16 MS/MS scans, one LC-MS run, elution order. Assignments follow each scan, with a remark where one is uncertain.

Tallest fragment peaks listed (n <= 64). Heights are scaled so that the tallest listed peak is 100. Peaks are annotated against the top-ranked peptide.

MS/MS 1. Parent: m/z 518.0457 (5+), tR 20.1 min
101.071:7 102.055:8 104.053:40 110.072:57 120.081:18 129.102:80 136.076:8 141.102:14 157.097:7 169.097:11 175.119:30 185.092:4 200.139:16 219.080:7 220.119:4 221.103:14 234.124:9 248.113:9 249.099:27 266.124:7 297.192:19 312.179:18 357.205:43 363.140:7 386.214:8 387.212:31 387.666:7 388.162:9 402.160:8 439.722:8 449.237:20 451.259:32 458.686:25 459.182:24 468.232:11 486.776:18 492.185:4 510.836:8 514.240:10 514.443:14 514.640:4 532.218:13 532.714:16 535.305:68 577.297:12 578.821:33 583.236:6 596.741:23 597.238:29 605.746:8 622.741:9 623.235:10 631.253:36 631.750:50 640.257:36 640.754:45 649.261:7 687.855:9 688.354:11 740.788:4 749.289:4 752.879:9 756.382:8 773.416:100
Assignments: 101.07 = a1; 102.06 = imm. E; 104.05 = imm. M; 110.07 = imm. H; 120.08 = imm. F; 141.10 = int PA-CO; 157.10 = int SP-CO; 169.10 = int PA; 175.12 = y1; 185.09 = int SP; 200.14 = int AK; 219.08 = int SM; 248.11 = b2-H2O; 249.10 = b2-NH3; 266.12 = b2; 297.19 = int PAK; 312.18 = y2; 357.21 = y9(3+); 363.14 = b3-NH3; 386.21 = y10(3+); 387.21 = y6(2+); 402.16 = b7-NH3(2+); 449.24 = y3; 451.26 = y7(2+); 458.69 = b8-H2O(2+); 459.18 = b8-NH3(2+); 486.78 = y8(2+); 492.19 = b4-NH3; 514.24 = parent-NH3(5+); 514.44 = parent-NH3(5+) iso1; 514.64 = parent-NH3(5+) iso2; 532.22 = b9-H2O(2+); 532.71 = b9-NH3(2+); 535.31 = y9(2+); 577.30 = y4; 578.82 = y10(2+); 596.74 = b10-H2O(2+); 597.24 = b10-NH3(2+); 605.75 = b10(2+); 640.26 = b11-H2O(2+); 640.75 = b11-NH3(2+); 649.26 = b11(2+); 687.86 = y12(2+); 688.35 = y12(2+) iso1; 749.29 = b13-H2O(2+); 756.38 = y6-NH3; 773.42 = y6
Likeliest peptide: QHNESSHNFESMSPAKPVQHHR at M+2 (secure, 99%)
Modifications: none

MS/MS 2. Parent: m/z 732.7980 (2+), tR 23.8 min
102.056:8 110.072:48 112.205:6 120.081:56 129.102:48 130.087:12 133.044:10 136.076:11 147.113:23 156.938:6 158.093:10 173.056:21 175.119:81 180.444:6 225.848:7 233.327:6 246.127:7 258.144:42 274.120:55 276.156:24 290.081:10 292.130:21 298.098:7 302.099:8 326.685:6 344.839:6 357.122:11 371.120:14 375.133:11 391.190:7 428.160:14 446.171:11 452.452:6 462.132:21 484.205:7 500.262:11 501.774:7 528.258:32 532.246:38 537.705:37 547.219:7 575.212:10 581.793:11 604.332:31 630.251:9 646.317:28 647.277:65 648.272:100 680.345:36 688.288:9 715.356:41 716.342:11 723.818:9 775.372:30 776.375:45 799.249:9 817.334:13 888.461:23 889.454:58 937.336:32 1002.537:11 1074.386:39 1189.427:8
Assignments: 102.06 = imm. E; 110.07 = imm. H; 120.08 = imm. F; 129.10 = y1-H2O; 130.09 = y1-NH3; 133.04 = imm. C(cam); 147.11 = y1; 258.14 = y2-H2O; 274.12 = b3-H2O; 276.16 = y2; 290.08 = int C[+57.0215]E; 292.13 = b3; 298.10 = int HC[+57.0215]; 391.19 = b4; 500.26 = a5; 528.26 = b5; 537.71 = b9(2+); 630.25 = y5-H2O; 648.27 = y5; 688.29 = b6; 817.33 = b7; 937.34 = y7; 1074.39 = y8; 1189.43 = b10
Likeliest peptide: GSFVHC[+57.0215]EPC[+57.0215]DEK (secure, 99%)
Modifications: carbamidomethylation on C6 and carbamidomethylation on C9 | Specificity: one end was not made by the enzyme

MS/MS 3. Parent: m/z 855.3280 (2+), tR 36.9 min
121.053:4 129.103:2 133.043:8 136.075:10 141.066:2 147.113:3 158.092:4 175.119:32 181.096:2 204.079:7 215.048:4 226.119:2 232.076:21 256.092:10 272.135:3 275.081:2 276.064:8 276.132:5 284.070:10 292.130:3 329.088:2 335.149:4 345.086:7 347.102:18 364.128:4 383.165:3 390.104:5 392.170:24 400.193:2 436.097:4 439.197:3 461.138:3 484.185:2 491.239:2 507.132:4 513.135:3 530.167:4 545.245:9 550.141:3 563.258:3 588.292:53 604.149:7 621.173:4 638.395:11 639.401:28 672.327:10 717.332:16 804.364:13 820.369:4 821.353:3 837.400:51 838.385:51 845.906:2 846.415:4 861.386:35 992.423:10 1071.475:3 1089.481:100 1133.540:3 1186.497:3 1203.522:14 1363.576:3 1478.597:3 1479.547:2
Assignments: 133.04 = imm. C(cam); 158.09 = y1-NH3; 175.12 = y1; 204.08 = a2; 232.08 = b2; 275.08 = int C[+57.0215]N; 276.06 = int C[+57.0215]N[+0.9840]; 329.09 = b3-H2O; 335.15 = y2; 347.10 = b3; 390.10 = int N[+0.9840]C[+57.0215]N; 392.17 = y3; 436.10 = int C[+57.0215]N[+0.9840]C[+57.0215]; 491.24 = y4; 507.13 = b4; 545.25 = y10(2+); 550.14 = int C[+57.0215]N[+0.9840]C[+57.0215]N; 588.29 = y5; 604.15 = b5-NH3; 621.17 = b5; 717.33 = y6; 804.36 = y7; 861.39 = y8; 992.42 = y9; 1071.48 = y10-H2O; 1089.48 = y10; 1186.50 = y11-NH3; 1203.52 = y11; 1478.60 = y13
Likeliest peptide: AC[+57.0215]N[+0.9840]C[+57.0215]NPMGSEPVGC[+57.0215]R (secure, 99%)
Modifications: carbamidomethylation on C2, deamidation on N3, carbamidomethylation on C4 and carbamidomethylation on C14

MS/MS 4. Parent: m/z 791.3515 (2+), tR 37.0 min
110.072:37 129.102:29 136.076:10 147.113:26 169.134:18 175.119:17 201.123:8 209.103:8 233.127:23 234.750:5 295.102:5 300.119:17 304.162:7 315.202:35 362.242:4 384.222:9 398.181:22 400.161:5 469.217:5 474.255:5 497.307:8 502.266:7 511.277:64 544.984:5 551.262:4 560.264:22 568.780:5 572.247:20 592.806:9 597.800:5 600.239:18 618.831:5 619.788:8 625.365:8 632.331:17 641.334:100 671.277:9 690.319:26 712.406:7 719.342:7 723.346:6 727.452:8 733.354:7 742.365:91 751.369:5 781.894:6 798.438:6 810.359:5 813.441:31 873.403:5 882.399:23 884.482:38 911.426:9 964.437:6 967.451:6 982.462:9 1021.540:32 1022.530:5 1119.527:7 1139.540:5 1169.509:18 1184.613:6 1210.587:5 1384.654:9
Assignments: 110.07 = imm. H; 129.10 = y1-H2O; 136.08 = imm. Y; 147.11 = y1; 201.12 = y2-NH3; 209.10 = int HA; 300.12 = b3; 315.20 = y3; 384.22 = y4-H3PO4; 398.18 = int PYH; 469.22 = int PYHA; 497.31 = y5-H3PO4; 511.28 = y11-H3PO4(2+); 551.26 = y11-H2O(2+); 560.26 = y11(2+); 572.25 = a5; 592.81 = y12-H3PO4(2+); 600.24 = b5; 625.37 = y7-H3PO4; 641.33 = y13-H3PO4(2+); 671.28 = b6; 690.32 = y13(2+); 712.41 = y8-H3PO4; 723.35 = y7; 742.37 = parent-H3PO4(2+); 813.44 = y9-H3PO4; 884.48 = y10-H3PO4; 911.43 = y9; 964.44 = y10-H2O; 982.46 = y10; 1021.54 = y11-H3PO4; 1119.53 = y11; 1169.51 = b12-H3PO4; 1184.61 = y12-H3PO4
Likeliest peptide: SDPYHATSGALS[+79.9663]PAK (secure, 98%)
Modifications: phosphorylation on S12

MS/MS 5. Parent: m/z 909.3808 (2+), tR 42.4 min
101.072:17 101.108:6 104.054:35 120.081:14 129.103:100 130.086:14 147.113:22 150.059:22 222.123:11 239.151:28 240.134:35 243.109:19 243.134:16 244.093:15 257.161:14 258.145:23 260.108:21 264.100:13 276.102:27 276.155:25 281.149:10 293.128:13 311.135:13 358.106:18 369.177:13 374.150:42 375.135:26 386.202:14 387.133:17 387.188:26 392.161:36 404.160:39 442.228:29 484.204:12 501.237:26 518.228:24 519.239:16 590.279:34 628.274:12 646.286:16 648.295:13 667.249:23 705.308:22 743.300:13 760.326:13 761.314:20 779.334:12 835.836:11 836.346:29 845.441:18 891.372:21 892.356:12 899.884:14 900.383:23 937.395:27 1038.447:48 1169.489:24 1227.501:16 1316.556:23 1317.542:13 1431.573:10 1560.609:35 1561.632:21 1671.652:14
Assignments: 101.07 = imm. Q; 101.11 = a1; 104.05 = imm. M; 120.08 = imm. F; 129.10 = y1-H2O; 130.09 = y1-NH3; 147.11 = y1; 239.15 = b2-H2O; 240.13 = b2-NH3; 244.09 = int NE; 257.16 = b2; 258.15 = y2-H2O; 276.16 = y2; 369.18 = b3-NH3; 386.20 = b3; 387.19 = y3-H2O; 484.20 = b4-NH3; 501.24 = b4; 519.24 = y4; 590.28 = y5; 648.30 = b5; 705.31 = y6; 761.31 = b6-H2O; 779.33 = b6; 835.84 = b14(2+); 836.35 = y7; 899.88 = parent-H2O(2+); 900.38 = parent-NH3(2+); 937.40 = y8; 1038.45 = y9; 1169.49 = y10; 1227.50 = b10; 1316.56 = y11; 1431.57 = y12; 1560.61 = y13; 1671.65 = y14-NH3
Likeliest peptide: KQEDFMTTMDANEEK at M+1 (probable, 90%)
Modifications: none

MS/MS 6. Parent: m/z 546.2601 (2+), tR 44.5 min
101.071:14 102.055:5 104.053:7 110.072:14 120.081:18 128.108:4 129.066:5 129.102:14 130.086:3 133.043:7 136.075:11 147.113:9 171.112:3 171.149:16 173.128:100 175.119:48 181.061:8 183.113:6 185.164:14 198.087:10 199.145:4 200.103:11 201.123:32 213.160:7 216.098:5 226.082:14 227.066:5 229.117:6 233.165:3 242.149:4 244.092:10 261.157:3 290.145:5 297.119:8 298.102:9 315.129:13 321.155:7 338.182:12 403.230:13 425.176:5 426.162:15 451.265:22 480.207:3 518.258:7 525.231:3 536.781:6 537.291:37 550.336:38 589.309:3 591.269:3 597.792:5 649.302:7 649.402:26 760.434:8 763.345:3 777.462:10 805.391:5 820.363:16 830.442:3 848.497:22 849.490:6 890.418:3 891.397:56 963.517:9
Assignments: 104.05 = imm. M; 173.13 = a2; 175.12 = y1; 183.11 = b2-H2O; 201.12 = b2; 242.15 = int IAG; 290.15 = y2; 403.23 = y3; 518.26 = y4; 649.30 = y5; 763.35 = y6; 820.36 = y7; 891.40 = y8
Likeliest peptide: SIAGNMDLDR (secure, 99%)
Modifications: none | Specificity: one end was not made by the enzyme

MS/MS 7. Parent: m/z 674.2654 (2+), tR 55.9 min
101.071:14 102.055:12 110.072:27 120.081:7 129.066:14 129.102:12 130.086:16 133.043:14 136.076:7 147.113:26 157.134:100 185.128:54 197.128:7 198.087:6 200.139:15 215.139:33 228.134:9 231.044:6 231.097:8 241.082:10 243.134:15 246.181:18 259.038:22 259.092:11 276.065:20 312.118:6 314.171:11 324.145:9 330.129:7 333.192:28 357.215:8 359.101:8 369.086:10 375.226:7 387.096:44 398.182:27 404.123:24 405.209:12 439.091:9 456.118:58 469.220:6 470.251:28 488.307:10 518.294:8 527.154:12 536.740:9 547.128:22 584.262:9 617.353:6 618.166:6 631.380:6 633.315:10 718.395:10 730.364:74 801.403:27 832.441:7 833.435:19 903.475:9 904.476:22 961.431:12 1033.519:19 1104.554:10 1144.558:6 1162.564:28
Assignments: 101.07 = imm. Q; 110.07 = imm. H; 129.10 = y1-H2O; 130.09 = y1-NH3; 133.04 = imm. C(cam); 136.08 = imm. Y; 147.11 = y1; 231.04 = a2; 259.04 = b2; 333.19 = y2; 359.10 = a3; 369.09 = b3-H2O; 387.10 = b3; 398.18 = int PYH; 404.12 = int DQC[+57.0215]; 469.22 = int APYH; 470.25 = y3; 536.74 = y8-NH3(2+); 547.13 = b4; 584.26 = int PYHW; 618.17 = b5; 633.32 = y4; 730.36 = y5; 801.40 = y6; 961.43 = y7
Likeliest peptide: C[+39.9949]DQC[+57.0215]APYHWK (favoured, 75%)

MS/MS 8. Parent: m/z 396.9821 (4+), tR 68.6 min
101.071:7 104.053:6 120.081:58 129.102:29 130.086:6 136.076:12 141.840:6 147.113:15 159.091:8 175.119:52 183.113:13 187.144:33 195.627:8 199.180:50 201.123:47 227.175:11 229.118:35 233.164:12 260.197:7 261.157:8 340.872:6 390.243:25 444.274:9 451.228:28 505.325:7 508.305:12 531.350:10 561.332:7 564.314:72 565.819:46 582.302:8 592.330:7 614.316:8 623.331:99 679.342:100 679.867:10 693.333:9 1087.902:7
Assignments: 101.07 = imm. Q; 175.12 = y1; 195.63 = y3(2+); 199.18 = a2; 227.18 = b2; 390.24 = y3; 444.27 = y7(2+); 508.31 = y8(2+); 565.82 = y9(2+); 614.32 = y10-H2O(2+); 623.33 = y10(2+); 679.87 = y11(2+)
Likeliest peptide: LLIDDQLLRN[+0.9840]SKR (probable, 95%)
Modifications: deamidation on N10

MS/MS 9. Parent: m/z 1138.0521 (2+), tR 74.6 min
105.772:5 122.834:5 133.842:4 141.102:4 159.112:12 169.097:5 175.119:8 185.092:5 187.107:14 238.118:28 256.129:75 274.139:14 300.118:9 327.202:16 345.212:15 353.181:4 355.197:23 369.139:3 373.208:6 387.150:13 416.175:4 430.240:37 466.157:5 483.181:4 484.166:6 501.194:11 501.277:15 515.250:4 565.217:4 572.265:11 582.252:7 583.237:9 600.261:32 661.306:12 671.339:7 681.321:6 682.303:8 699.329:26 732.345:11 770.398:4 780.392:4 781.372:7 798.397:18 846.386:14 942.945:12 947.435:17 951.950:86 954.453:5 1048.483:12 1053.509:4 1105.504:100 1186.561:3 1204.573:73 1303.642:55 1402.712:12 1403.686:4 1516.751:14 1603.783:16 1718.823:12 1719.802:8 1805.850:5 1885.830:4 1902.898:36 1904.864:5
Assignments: 159.11 = a2; 169.10 = b2-H2O; 175.12 = y1; 185.09 = int PS; 187.11 = b2; 256.13 = b3-H2O; 274.14 = b3; 300.12 = int PSN[+0.9840]; 345.21 = a4; 355.20 = b4-H2O; 373.21 = b4; 387.15 = int PSN[+0.9840]S; 416.18 = int N[+0.9840]SNV; 430.24 = y4; 501.19 = int PSN[+0.9840]SN; 501.28 = y5; 600.26 = int PSN[+0.9840]SNV; 661.31 = y6; 732.35 = y7; 846.39 = y8; 942.95 = y19-H2O(2+); 947.44 = y9; 951.95 = y19(2+); 954.45 = b10-H2O; 1048.48 = y10; 1105.50 = y11; 1186.56 = y12-H2O; 1204.57 = y12; 1303.64 = y13; 1402.71 = y14; 1516.75 = y15; 1603.78 = y16; 1718.82 = y17; 1805.85 = y18; 1902.90 = y19
Likeliest peptide: VSSVPSN[+0.9840]SNVVVGTTNAC[+57.0215]APSAR (secure, 98%)
Modifications: deamidation on N7 and carbamidomethylation on C18

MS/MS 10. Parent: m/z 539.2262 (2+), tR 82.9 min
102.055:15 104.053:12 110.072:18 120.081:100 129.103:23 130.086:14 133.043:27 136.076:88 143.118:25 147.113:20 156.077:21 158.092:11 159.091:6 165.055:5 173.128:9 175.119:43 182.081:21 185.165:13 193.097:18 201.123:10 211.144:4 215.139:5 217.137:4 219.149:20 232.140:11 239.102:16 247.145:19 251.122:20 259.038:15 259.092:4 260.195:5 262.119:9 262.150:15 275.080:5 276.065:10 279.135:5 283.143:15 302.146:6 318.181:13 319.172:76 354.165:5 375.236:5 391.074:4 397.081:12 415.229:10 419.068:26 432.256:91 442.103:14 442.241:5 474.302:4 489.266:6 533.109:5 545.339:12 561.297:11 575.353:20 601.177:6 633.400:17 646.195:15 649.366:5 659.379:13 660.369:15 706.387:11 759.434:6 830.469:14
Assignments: 133.04 = imm. C(cam); 158.09 = y1-NH3; 175.12 = y1; 259.04 = b2; 262.15 = y2; 302.15 = y3-NH3; 319.17 = y3; 391.07 = a3; 415.23 = y4-NH3; 419.07 = b3; 432.26 = y4; 533.11 = b4; 545.34 = y5; 646.20 = b5; 659.38 = y6
Likeliest peptide: C[+39.9949]DC[+57.0215]NILGSR (favoured, 75%)

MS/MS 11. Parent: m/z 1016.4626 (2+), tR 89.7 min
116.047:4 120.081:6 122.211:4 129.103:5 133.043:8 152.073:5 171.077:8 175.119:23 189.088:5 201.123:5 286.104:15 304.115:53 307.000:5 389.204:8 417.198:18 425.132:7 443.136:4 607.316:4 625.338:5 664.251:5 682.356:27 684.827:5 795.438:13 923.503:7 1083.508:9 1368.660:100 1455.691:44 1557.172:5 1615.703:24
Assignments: 133.04 = imm. C(cam); 171.08 = b2-H2O; 175.12 = y1; 189.09 = b2; 201.12 = int SL; 286.10 = b3-H2O; 304.12 = b3; 389.20 = a4; 417.20 = b4; 607.32 = y5-H2O; 625.34 = y5; 664.25 = b6; 682.36 = y6; 684.83 = y12(2+); 795.44 = y7; 923.50 = y8; 1083.51 = y9; 1368.66 = y12; 1455.69 = y13; 1615.70 = y14
Likeliest peptide: STDLC[+57.0215]SPSTC[+57.0215]QLGSSLYR (secure, 99%)
Modifications: carbamidomethylation on C5 and carbamidomethylation on C10 | Specificity: one end was not made by the enzyme

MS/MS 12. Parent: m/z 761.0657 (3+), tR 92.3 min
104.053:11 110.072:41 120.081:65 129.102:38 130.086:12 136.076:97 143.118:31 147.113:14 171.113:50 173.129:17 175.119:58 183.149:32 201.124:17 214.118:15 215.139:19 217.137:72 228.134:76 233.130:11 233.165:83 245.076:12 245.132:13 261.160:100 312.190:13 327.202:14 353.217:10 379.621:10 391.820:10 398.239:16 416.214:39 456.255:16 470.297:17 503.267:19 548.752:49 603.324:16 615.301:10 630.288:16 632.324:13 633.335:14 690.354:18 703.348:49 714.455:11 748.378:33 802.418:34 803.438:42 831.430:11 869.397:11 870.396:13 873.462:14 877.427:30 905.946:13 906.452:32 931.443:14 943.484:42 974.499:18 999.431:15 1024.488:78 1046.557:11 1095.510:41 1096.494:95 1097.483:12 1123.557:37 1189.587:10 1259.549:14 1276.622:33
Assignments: 120.08 = imm. F; 175.12 = y1; 456.26 = y4; 470.30 = b4; 603.32 = y5; 690.35 = y6; 803.44 = y7; 905.95 = y17(2+); 906.45 = y17(2+) iso1; 1046.56 = y10
Likeliest peptide: KLVEPPPQGC[+57.0215]QGSVISFPSPR at M+1 (probable, 90%)
Modifications: carbamidomethylation on C10

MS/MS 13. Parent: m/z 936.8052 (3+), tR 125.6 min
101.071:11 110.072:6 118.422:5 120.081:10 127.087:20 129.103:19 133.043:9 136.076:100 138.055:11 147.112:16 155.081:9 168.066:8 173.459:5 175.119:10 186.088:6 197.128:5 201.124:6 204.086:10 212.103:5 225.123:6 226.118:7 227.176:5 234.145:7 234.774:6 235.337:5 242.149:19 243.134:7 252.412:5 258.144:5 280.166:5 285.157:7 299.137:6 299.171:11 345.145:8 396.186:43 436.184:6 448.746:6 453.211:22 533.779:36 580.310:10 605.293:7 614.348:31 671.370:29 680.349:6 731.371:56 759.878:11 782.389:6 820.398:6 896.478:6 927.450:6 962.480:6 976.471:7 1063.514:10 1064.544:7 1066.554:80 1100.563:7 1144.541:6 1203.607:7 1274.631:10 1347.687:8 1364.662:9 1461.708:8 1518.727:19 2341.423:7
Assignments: 101.07 = a1; 127.09 = int GP-CO; 129.10 = y1-H2O; 136.08 = imm. Y; 147.11 = y1; 155.08 = int GP; 186.09 = b2; 201.12 = int TV; 226.12 = int PQ; 227.18 = int LL; 234.15 = y2; 242.15 = int LQ; 258.14 = int GIS; 285.16 = int VQG; 299.17 = b3; 396.19 = int QGPP[+15.9949]; 448.75 = y9(2+); 453.21 = int P[+15.9949]GPQG; 533.78 = y11(2+); 580.31 = b6-NH3; 614.35 = y6; 671.37 = y7; 731.37 = y15(2+); 759.88 = y16(2+); 782.39 = b8-NH3; 896.48 = y9; 962.48 = b9; 1063.51 = b10; 1066.55 = y11; 1347.69 = b13; 1364.66 = y14; 1461.71 = y15; 1518.73 = y16
Likeliest peptide: QGLLQGMAYTVQGPP[+15.9949]GQP[+15.9949]GPQGPP[+15.9949]GISK (outside chance, 35%)

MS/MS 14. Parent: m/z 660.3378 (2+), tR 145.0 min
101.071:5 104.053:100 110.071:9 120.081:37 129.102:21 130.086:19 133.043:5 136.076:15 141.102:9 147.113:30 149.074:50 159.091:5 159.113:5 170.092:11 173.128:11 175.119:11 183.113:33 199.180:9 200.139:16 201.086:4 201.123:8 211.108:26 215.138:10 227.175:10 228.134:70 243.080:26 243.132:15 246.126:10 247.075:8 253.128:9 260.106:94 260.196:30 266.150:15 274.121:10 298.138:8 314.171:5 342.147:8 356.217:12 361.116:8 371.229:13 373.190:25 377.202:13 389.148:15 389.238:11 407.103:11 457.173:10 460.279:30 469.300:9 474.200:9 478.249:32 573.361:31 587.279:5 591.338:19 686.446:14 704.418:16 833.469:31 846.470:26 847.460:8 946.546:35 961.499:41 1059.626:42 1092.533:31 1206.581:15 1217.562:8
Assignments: 104.05 = imm. M; 129.10 = y1-H2O; 130.09 = y1-NH3; 133.04 = imm. C(cam); 147.11 = y1; 199.18 = int II-CO; 200.14 = a2; 201.09 = int AE; 211.11 = b2-NH3; 215.14 = int EI-CO; 227.18 = int II; 228.13 = b2; 243.13 = int EI; 246.13 = int C[+57.0215]I-CO; 247.08 = int MD; 260.20 = y2; 274.12 = int C[+57.0215]I; 314.17 = int IAE; 342.15 = b3-NH3; 361.12 = int NMD; 371.23 = y3-H2O; 389.15 = int DC[+57.0215]I; 389.24 = y3; 407.10 = int MDC[+57.0215]; 457.17 = b4-NH3; 460.28 = y4; 474.20 = b4; 573.36 = y5; 686.45 = y6; 846.47 = y7; 961.50 = y8; 1092.53 = y9; 1206.58 = y10
Likeliest peptide: LNMDC[+57.0215]IIAEIK (secure, 99%)
Modifications: carbamidomethylation on C5 | Specificity: one end was not made by the enzyme

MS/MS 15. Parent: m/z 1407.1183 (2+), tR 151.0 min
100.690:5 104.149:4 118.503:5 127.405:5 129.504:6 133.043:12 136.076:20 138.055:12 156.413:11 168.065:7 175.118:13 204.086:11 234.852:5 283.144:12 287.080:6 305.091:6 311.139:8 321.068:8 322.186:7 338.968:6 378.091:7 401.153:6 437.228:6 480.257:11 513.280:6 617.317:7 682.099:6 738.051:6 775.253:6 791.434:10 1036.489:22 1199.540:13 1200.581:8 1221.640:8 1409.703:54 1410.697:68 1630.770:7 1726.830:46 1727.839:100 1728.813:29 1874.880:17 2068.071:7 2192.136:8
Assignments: 133.04 = imm. C(cam); 136.08 = imm. Y; 175.12 = y1; 283.14 = a2; 287.08 = int C[+57.0215]GS-H2O; 305.09 = int C[+57.0215]GS; 311.14 = b2; 322.19 = y2; 378.09 = int C[+57.0215]C[+57.0215]G; 480.26 = y4; 617.32 = y5; 775.25 = b6; 1036.49 = y9; 1199.54 = y10; 1409.70 = y12; 1410.70 = y12 iso1; 1726.83 = y15; 1727.84 = y15 iso1
Likeliest peptide: YFC[+57.0215]C[+57.0215]GSYFPGYPIYGTNFHGTFR at M+2 (probable, 90%)
Modifications: carbamidomethylation on C3 and carbamidomethylation on C4

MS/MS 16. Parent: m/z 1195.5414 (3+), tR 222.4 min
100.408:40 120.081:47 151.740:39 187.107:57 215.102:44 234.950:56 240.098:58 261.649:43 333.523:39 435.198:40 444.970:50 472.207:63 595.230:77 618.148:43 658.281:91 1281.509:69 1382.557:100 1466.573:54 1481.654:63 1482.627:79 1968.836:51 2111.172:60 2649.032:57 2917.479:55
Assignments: 120.08 = imm. F; 187.11 = a2; 215.10 = b2; 435.20 = y3; 472.21 = b4; 595.23 = y4; 658.28 = b5; 1281.51 = y10; 1382.56 = y11; 1481.65 = y12
Likeliest peptide: DVEQWFN[+0.9840]TQIEELNQQVVTSSQQQQC[+57.0215]C[+57.0215]QK at M+1 (outside chance, 30%); alternatively DVEQWFNTQIEELN[+0.9840]QQVVTSSQQQQC[+57.0215]C[+57.0215]QK at M+1 (outside chance, 30%); alternatively DVEQWFNTQIEELNQQVVTSSQQQQC[+57.0215]C[+57.0215]QK at M+2 (outside chance, 10%); alternatively DVEQWFNTQIEELNQ[+0.9840]QVVTSSQQQQC[+57.0215]C[+57.0215]QK at M+1 (outside chance, 5%)

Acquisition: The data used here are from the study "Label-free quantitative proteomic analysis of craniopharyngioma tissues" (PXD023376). Source species: Homo sapiens. Label-free proteomic comparison of the two craniopharyngioma subtypes, adamantinomatous (ACP) and papillary (PCP), using frozen tumor tissue. Six ACP and six PCP tumors were each analysed by single-run LC-MS/MS to find subtype-associated protein changes. Sample conditions: material: tumor tissue; clinical group: adamantinomatous craniopharyngioma. The peptides result from digestion with trypsin. Instrument: Q Exactive Plus; fragmentation: HCD.